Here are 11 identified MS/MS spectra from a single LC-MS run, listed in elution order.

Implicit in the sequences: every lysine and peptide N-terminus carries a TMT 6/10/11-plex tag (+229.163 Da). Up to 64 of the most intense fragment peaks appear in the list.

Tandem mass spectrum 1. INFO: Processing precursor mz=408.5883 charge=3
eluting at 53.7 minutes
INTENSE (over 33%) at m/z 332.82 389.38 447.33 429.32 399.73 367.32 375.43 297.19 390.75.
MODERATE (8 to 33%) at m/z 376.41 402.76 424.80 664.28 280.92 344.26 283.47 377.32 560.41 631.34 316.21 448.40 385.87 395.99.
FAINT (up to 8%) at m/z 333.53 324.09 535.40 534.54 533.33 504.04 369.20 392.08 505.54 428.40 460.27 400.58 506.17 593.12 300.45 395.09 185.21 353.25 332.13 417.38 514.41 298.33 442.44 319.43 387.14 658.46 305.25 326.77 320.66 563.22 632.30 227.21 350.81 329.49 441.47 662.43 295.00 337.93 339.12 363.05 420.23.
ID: HPEALAK (strong, 95%)
Calculated monoisotopic mass: 1222.7440 Da
Precursor neutral mass: 1222.743 Da
Peaks accounted for: 447.33 y2 +AK; 560.41 y3 +L; 280.92 y3^2; 631.34 y4 +A; 316.21 y4^2; 367.32 b1 +H; 297.19 b3^2 +PE; 664.28 b4 +A; 332.82 b4^2; 389.38 b5^2 +L; 424.80 b6^2 +A; 429.32 y6^2 or y2-H2O; 402.76 prec-H2O^3; 448.40 y2 isotope; 632.30 y4 isotope

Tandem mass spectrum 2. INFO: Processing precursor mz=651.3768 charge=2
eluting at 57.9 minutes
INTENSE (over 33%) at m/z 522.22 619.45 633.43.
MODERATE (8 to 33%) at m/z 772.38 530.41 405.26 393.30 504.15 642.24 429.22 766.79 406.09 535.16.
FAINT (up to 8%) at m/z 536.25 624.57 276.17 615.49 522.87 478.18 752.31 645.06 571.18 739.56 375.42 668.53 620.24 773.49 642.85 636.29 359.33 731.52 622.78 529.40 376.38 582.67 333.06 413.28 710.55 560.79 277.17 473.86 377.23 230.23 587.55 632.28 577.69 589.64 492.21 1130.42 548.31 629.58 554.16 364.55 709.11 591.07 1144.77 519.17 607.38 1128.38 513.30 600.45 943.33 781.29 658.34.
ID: EGLQDGPK (strong, 90%)
Calculated monoisotopic mass: 1300.7393 Da
Precursor neutral mass: 1300.739 Da
Peaks accounted for: 530.41 y3 +GPK; 529.40 b3 +EGL; 772.38 b5 +QD; 642.24 prec-H2O^2

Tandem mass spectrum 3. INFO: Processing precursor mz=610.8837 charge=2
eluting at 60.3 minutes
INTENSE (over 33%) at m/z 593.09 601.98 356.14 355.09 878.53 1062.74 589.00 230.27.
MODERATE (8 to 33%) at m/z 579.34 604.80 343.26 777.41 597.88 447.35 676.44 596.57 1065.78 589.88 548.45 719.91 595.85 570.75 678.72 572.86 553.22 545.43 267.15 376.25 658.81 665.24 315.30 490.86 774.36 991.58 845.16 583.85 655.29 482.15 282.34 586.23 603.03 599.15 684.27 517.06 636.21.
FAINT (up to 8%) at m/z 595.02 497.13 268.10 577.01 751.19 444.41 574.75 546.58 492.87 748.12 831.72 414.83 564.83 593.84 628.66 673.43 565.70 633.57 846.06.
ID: ITTQTAK (very strong, 98%)
Calculated monoisotopic mass: 1219.7542 Da
Precursor neutral mass: 1219.753 Da
Peaks accounted for: 376.25 y1 +K; 447.35 y2 +A; 548.45 y3 +T; 676.44 y4 +Q; 777.41 y5 +T; 878.53 y6 +T; 343.26 b1 +I; 444.41 b2 +T; 545.43 b3 +T; 673.43 b4 +Q; 774.36 b5 +T; 315.30 a1; 601.98 prec-H2O^2

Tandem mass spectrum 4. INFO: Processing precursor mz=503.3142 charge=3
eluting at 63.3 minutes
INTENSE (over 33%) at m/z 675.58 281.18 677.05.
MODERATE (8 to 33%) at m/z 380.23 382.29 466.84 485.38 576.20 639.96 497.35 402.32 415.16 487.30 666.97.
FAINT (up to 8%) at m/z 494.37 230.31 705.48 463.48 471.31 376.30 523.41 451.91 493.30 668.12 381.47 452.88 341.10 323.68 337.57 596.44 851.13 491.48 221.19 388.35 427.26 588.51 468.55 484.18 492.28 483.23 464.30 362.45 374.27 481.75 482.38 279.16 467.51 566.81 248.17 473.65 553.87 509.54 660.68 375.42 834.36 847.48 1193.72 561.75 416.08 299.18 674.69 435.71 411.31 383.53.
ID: SKEELSK (strong, 90%)
Calculated monoisotopic mass: 1506.9226 Da
Precursor neutral mass: 1506.921 Da
Peaks accounted for: 376.30 y1 +K; 463.48 y2 +S; 576.20 y3 +L; 705.48 y4 +E; 834.36 y5 +E; 596.44 y6^2 +K; 402.32 b3^2 +SKE; 466.84 b4^2 +E; 523.41 b5^2 +L; 497.35 prec-H2O^3

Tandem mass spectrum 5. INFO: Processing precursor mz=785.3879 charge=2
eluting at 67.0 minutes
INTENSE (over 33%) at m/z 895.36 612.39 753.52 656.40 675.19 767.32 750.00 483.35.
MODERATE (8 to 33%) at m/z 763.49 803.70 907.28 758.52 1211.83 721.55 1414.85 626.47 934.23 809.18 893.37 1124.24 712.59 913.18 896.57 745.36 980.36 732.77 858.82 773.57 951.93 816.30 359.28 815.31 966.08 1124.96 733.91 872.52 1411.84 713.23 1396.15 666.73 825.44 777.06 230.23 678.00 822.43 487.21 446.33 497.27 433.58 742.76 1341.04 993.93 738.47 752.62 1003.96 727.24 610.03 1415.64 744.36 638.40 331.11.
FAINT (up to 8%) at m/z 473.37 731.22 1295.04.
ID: ESGGDFASVTGGTR (very strong, 99%)
Calculated monoisotopic mass: 1568.7634 Da
Precursor neutral mass: 1568.761 Da
Peaks accounted for: 895.36 y9; 359.28 b1 +E; 675.19 b5; 822.43 b6 +F; 893.37 b7 +A; 980.36 b8 +S; 731.22 y8-NH3; 331.11 a1

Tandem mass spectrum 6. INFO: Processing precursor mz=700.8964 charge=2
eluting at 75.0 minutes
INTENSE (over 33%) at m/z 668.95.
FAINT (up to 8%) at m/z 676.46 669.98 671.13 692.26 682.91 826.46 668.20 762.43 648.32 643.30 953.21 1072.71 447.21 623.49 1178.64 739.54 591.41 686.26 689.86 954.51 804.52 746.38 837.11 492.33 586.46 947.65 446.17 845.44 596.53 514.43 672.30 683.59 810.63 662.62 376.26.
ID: VYVM[Oxidation]SEAK (strong, 90%)
Calculated monoisotopic mass: 1399.7787 Da
Precursor neutral mass: 1399.778 Da
Peaks accounted for: nothing assigned

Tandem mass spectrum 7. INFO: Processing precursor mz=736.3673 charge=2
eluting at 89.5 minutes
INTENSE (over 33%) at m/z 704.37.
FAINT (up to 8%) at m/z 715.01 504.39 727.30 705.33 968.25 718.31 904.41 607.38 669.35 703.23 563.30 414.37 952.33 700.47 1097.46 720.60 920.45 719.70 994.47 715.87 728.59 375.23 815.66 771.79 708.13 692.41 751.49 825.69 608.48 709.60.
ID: ALM[Oxidation]EYDESLR (strong, 90%)
Calculated monoisotopic mass: 1470.7227 Da
Precursor neutral mass: 1470.720 Da
Peaks accounted for: 504.39 y4; 968.25 b6; 727.30 prec-H2O^2

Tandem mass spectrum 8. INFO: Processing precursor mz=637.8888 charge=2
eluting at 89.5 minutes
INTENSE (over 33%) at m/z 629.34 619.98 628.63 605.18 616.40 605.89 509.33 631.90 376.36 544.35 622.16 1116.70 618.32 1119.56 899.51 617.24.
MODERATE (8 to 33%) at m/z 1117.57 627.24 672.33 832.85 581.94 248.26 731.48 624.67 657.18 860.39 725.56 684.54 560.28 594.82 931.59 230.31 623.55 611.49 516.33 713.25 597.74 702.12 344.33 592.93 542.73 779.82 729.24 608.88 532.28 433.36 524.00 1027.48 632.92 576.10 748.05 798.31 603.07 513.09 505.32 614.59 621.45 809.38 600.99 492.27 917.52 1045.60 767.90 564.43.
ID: NAELIEK (very strong, 98%)
Calculated monoisotopic mass: 1273.7647 Da
Precursor neutral mass: 1273.763 Da
Peaks accounted for: 376.36 y1 +K; 505.32 y2 +E; 618.32 y3 +I; 731.48 y4 +L; 860.39 y5 +E; 931.59 y6 +A; 344.33 b1 +N; 544.35 b3 +AE; 657.18 b4 +L; 899.51 b6 +IE; 516.33 a3; 628.63 prec-H2O^2

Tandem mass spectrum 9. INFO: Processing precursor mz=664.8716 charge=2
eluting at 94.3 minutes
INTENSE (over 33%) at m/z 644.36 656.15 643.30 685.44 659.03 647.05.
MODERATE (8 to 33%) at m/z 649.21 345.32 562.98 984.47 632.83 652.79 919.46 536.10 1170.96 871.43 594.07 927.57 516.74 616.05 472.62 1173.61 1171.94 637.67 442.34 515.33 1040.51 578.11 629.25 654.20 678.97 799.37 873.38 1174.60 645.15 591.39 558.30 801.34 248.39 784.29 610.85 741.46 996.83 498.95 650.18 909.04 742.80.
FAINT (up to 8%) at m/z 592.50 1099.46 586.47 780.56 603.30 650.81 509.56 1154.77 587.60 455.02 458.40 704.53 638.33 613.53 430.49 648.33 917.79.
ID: DIGEPSVLNR (very strong, 99%)
Calculated monoisotopic mass: 1327.7299 Da
Precursor neutral mass: 1327.729 Da
Peaks accounted for: 685.44 y6; 871.43 y8 +GE; 984.47 y9 +I; 345.32 b1 +D; 458.40 b2 +I; 515.33 b3 +G; 644.36 b4 +E; 741.46 b5 +P; 927.57 b7 +SV; 1040.51 b8 +L; 1154.77 b9 +N; 656.15 prec-H2O^2

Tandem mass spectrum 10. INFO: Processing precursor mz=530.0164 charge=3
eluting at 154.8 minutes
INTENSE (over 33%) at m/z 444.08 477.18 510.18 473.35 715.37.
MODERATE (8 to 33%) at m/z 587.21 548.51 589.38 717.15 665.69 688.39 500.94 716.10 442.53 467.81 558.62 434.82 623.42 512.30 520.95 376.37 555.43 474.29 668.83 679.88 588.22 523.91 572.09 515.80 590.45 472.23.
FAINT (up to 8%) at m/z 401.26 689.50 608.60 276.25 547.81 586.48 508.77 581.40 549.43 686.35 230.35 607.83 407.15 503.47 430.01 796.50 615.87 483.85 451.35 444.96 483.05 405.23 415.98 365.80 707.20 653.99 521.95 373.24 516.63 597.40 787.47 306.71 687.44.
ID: LVLIQYRPK (strong, 90%)
Calculated monoisotopic mass: 1587.0278 Da
Precursor neutral mass: 1587.027 Da
Peaks accounted for: 376.37 y1 +K; 473.35 y2 +P; 623.42 y8^2; 442.53 b2 +LV; 555.43 b3 +L; 796.50 b5 +IQ; 558.62 b7^2 +YR; 474.29 y2 isotope

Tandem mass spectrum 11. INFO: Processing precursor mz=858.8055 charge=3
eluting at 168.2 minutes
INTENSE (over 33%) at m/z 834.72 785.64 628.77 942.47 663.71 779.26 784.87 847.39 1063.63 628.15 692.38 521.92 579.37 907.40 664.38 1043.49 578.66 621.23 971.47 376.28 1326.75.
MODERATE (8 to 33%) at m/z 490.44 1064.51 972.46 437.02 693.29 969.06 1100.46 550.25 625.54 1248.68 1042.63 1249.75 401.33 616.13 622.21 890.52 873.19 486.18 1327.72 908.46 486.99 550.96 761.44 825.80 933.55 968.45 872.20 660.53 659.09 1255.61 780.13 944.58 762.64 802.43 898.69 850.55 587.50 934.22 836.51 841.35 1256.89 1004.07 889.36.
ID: SLATAAGAVAGGVAGQGVQSAMNK (very strong, 99%)
Calculated monoisotopic mass: 2573.4001 Da
Precursor neutral mass: 2573.395 Da
Peaks accounted for: 376.28 y1 +K; 490.44 y2 +N; 621.23 y3 +M; 692.38 y4 +A; 779.26 y5 +S; 907.40 y6 +Q; 1063.63 y8 +GV; 1248.68 y10 +GQ; 660.53 y11^2 +A; 802.43 y15^2; 971.47 b9; 1042.63 b10 +A; 578.66 b12^2 +GG; 1255.61 b13 +V; 628.77 b13^2; 1326.75 b14 +A; 663.71 b14^2; 784.87 b17^2 +GQG; 834.72 b18^2 +V; 898.69 b19^2 +Q; 1043.49 b22^2 +SAM; 1100.46 b23^2 +N; 761.44 y5-H2O; 890.52 y6-NH3; 622.21 y3 isotope; 780.13 y5 isotope; 908.46 y6 isotope; 1064.51 y8 isotope; 1249.75 y10 isotope; 1327.72 b14 isotope

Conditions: Digestion of the proteins employed trypsin. Which instrument and fragmentation? Orbitrap Fusion Lumos and CID. Fragment tolerance: 0.5 m/z.